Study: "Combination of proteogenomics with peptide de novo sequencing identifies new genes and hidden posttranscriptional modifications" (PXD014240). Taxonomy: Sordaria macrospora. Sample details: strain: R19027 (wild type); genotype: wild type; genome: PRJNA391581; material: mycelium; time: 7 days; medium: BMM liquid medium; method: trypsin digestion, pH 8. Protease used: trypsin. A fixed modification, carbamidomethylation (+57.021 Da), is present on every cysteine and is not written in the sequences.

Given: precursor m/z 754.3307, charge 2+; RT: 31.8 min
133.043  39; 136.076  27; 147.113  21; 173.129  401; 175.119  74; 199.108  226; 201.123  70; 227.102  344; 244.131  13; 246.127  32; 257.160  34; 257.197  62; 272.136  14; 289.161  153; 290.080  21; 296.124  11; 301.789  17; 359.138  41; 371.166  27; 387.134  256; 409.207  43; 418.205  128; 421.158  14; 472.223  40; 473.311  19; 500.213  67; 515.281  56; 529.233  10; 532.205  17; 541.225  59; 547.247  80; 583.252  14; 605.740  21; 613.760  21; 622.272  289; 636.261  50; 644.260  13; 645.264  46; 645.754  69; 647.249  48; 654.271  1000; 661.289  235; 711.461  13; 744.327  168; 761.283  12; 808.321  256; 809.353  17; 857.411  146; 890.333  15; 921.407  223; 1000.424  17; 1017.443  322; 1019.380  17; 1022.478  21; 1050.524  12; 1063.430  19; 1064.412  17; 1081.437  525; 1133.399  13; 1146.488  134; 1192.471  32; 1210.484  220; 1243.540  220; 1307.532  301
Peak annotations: imm. C(cam) (133.043), a2 (173.129), y1 (175.119), int PE-CO (199.108), b2 (201.123), int PE (227.102), y2-NH3 (272.136), y2 (289.161), int EC (290.080), int PEC (387.134), b4-H2O (409.207), y3 (418.205), int CLM[Oxidation] (421.158), int LPEC (500.213), y4-H2O (529.233), y8²⁺ (541.225), y4 (547.247), y9²⁺ (605.740), y10-CH4SO²⁺ (622.272), y5-NH3 (644.260), y10-H2O²⁺ (645.264), y10-NH3²⁺ (645.754), int PECLM[Oxidation] (647.249), y10²⁺ (654.271), y5 (661.289), y6-CH4SO (744.327), y6 (808.321), y7-CH4SO (857.411), y7 (921.407), y8-CH4SO (1017.443), y8-H2O (1063.430), y8-NH3 (1064.412), y8 (1081.437), y9-CH4SO (1146.488), y9-H2O (1192.471), y9 (1210.484), y10-CH4SO (1243.540), y10 (1307.532)
Shortlist:
1. SLPECLM[Oxidation]NEENR, 0.99
Molecular formula: C59H98N18O24S2
Error: +1.7 ppm
Share of listed intensity explained: 91%
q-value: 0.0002
Species: Sordaria macrospora
Specificity: one end was not made by the enzyme